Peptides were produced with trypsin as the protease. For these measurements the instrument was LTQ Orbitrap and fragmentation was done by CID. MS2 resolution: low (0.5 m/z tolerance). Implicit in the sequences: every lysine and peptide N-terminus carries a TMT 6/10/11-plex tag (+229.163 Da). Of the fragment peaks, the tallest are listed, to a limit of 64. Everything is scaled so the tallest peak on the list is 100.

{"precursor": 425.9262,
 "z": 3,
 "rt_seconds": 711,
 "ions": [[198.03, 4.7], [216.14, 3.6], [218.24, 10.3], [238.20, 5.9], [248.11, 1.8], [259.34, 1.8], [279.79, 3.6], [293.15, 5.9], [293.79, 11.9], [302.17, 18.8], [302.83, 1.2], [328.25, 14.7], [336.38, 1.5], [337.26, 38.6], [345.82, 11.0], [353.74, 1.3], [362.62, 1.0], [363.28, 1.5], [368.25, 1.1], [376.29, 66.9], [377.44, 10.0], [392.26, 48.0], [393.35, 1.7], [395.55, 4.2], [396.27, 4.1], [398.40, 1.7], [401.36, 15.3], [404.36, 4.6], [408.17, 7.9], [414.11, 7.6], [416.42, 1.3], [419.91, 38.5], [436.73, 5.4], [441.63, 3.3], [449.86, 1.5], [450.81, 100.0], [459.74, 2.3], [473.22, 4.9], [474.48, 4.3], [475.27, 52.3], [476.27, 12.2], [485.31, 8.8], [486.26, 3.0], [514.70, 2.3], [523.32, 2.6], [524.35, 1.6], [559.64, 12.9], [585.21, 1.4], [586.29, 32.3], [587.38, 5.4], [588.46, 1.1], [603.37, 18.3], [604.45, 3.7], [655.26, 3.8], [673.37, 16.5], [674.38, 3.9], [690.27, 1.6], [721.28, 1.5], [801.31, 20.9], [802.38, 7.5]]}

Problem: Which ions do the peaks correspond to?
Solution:
376.29 y1+ +K
475.27 y2+ +V
238.20 y2++
603.37 y3+ +Q
302.17 y3++
345.82 y4++ +S
473.22 b2+ +EN
586.29 b3+ +I
293.79 b3++
673.37 b4+ +S
337.26 b4++
801.31 b5+ +Q
401.36 b5++
450.81 b6++ +V
328.25 b4-H2O++
392.26 b5-H2O++
419.91 prec-H2O+++
377.44 y1+ isotope
476.27 y2+ isotope
587.38 b3+ isotope
604.45 y3+ isotope
674.38 b4+ isotope
802.38 b5+ isotope

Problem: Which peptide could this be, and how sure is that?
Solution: ENISQVK (99%)

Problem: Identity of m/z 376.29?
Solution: Peak m/z 376.29 -> y1+: the last residue (K), charge 1+.

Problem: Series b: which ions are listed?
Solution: b2, b3, b4, b5 and b6.

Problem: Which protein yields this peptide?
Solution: Structural maintenance of chromosomes protein 5 (SMC5, Q8IY18), residues 919 to 925.

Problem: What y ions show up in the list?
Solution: y1, y2, y3 and y4.